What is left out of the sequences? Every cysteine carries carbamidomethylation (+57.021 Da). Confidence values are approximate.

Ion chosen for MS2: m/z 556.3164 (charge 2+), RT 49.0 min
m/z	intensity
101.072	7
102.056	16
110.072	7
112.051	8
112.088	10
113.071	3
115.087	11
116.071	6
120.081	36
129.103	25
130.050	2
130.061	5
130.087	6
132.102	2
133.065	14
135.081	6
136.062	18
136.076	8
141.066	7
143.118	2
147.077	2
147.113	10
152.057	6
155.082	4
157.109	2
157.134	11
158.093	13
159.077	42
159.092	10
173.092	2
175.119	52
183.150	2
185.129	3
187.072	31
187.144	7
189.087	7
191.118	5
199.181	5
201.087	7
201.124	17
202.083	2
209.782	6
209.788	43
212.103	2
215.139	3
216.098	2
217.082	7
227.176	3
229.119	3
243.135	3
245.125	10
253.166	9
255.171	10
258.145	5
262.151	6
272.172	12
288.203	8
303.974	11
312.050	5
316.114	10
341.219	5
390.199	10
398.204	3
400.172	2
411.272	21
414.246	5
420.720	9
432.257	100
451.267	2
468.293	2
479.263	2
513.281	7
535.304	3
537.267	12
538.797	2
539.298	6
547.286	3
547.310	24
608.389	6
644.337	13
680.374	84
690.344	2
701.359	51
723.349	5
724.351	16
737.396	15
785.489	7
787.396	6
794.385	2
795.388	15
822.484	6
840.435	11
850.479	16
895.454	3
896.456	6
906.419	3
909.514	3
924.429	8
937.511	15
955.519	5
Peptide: [Formyl]-ILRGPDGLSR
How sure: 0.85
Runners-up: n/a
PTMs: formylation on the N-terminus; Calculated mass: 1110.6146 Da; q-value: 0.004; Precursor neutral mass: 1110.618 Da
Fragment annotation: 112.088: immonium R-NH3 | 155.082: internal GP | 157.109: y1-H2O | 158.093: y1-NH3 | 175.119: y1 | 201.124: internal LS | 227.176: a2 | 245.125: y2-NH3 | 255.171: b2 | 258.145: internal GLS | 262.151: y2 | 411.272: b3 | 414.246: y4-H2O | 420.720: y8-NH3++ | 432.257: y4 | 451.267: b4-NH3 | 468.293: b4 | 547.286: y5 | 547.310: precursor-H2O++ | 644.337: y6 | 680.374: b6 | 701.359: y7 | 737.396: b7 | 822.484: a8 | 840.435: y8-NH3 | 850.479: b8 | 909.514: a9 | 937.511: b9

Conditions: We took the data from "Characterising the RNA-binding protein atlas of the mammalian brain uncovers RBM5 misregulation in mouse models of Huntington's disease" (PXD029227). Organism(s): Mus musculus. Sample conditions: material: brain hemisphere dissociated cells; genotype: wild type (R6/2 littermate); treatment: UV cross-linked (254 nm); extract: oligo(dT) pull-down of RNA-bound peptides; method: Q Exactive HF, C18 nanoLC, DDA. Protease for the digest: trypsin. Note that fragmentation was by HCD.